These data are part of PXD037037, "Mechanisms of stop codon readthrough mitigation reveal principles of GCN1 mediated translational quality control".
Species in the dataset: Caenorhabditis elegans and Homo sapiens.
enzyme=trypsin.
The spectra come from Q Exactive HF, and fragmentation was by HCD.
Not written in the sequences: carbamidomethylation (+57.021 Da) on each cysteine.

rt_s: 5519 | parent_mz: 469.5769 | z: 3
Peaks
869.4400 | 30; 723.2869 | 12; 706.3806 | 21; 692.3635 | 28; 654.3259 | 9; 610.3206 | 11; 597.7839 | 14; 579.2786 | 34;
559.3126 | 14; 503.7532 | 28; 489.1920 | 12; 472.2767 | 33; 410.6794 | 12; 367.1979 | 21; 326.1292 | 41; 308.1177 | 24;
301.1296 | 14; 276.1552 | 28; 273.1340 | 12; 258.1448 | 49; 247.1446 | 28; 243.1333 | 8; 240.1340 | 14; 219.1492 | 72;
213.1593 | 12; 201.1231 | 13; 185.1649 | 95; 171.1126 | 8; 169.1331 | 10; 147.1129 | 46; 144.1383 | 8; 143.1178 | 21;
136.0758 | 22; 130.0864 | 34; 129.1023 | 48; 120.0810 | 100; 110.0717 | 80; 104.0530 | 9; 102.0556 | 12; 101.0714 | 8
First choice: VIGMHYFSPVEK, 0.99
Modified residues: none
Chemical formula: C66H99N15O17S
Precursor error: +1.7 ppm
Intensity explained: 72%
Cleavages seen: 9 of 11
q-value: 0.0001
Measured neutral mass: 1405.709 Da
What each peak is: 102.0556 -> immonium E, 104.0530 -> immonium M, 110.0717 -> immonium H, 120.0810 -> immonium F, 129.1023 -> y1-H2O, 130.0864 -> y1-NH3, 136.0758 -> immonium Y, 143.1178 -> int. IG-CO, 147.1129 -> y1, 171.1126 -> int. IG, 185.1649 -> a2, 213.1593 -> b2, 258.1448 -> y2-H2O, 273.1340 -> int. HY-CO, 276.1552 -> y2, 301.1296 -> int. HY, 326.1292 -> int. GMH, 472.2767 -> y4, 489.1920 -> int. GMHY, 503.7532 -> y8++, 559.3126 -> y5, 597.7839 -> y10++, 654.3259 -> y11++, 706.3806 -> y6, 869.4400 -> y7